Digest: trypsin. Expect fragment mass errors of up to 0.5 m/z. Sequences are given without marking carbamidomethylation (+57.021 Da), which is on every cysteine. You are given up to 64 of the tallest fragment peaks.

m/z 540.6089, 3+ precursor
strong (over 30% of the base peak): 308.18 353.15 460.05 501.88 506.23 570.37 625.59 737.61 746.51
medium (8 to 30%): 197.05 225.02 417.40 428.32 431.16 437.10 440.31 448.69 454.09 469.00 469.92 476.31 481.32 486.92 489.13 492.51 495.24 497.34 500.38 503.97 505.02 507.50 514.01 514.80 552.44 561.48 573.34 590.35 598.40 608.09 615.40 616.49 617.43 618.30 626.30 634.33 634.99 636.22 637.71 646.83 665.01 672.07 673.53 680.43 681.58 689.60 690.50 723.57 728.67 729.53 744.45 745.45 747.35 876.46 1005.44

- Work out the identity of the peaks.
  y5 615.40
y5(2+) 308.18
y6 +E 744.45
y8(2+) +EE 501.88
y9(2+) +H 570.37
y10(2+) +Q 634.33
b2 +[-17.0265]-QL 225.02
b3 +Q 353.15
b4 +Q 481.32
b5 +H 618.30
b7 +EE 876.46
b8 +E 1005.44
b10(2+) +LR 637.71
b11(2+) +A 673.53
b12(2+) +Q 737.61
y5-NH3 598.40
a2 197.05

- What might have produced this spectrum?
  [-17.0265]-QLQQHEEELRAQK
Confidence: 99%